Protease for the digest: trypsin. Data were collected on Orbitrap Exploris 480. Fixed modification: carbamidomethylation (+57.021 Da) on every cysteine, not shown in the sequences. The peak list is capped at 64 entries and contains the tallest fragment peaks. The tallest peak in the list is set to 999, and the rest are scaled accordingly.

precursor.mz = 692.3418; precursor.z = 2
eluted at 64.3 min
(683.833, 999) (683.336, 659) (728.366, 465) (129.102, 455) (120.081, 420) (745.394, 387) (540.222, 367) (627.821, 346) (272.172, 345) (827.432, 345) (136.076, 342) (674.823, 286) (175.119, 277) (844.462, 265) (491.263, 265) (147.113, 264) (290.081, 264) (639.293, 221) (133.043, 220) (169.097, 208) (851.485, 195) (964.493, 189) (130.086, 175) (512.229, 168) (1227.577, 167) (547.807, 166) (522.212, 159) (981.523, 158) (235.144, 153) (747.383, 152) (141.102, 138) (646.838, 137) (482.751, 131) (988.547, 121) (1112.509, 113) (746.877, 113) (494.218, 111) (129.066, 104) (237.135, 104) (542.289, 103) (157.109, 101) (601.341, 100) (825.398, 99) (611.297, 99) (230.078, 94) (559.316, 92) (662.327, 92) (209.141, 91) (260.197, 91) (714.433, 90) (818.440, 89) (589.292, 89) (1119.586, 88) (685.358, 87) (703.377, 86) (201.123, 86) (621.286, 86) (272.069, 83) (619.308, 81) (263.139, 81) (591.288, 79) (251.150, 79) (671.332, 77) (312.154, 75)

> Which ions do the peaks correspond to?
imm(C(cam)) 133.043, y1-H2O 157.109, y1 175.119, int(HV-CO) 209.141, int(HV) 237.135, int(LH) 251.150, b2-H2O 272.069, y2 272.172, b2 290.081, y7-NH3^2 482.751, y7^2 491.263, a4 512.229, b4-H2O 522.212, b4 540.222, y4-NH3 542.289, y8^2 547.807, y4 559.316, a5 611.297, y9-NH3^2 619.308, b5-H2O 621.286, y9^2 627.821, b5 639.293, p-H2O^2 683.336, p-NH3^2 683.833, y5-NH3 728.366, y5 745.394, y6-NH3 827.432, y6 844.462, y7-NH3 964.493, y7 981.523, b8 1112.509

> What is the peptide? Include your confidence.
ECLHVWMRPR - 99%

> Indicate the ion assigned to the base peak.
At m/z 683.833: p-NH3^2, corresponding to the whole peptide after loss of ammonia.

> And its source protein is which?
Alpha-2-macroglobulin (A0A8P4K7D0), residues 643 to 652 (other genes whose proteins hold it: 8).

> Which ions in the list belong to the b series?
b2, b4, b5 and b8.

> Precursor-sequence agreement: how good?
The theoretical m/z is 692.3423, which gives an error of -0.7 ppm.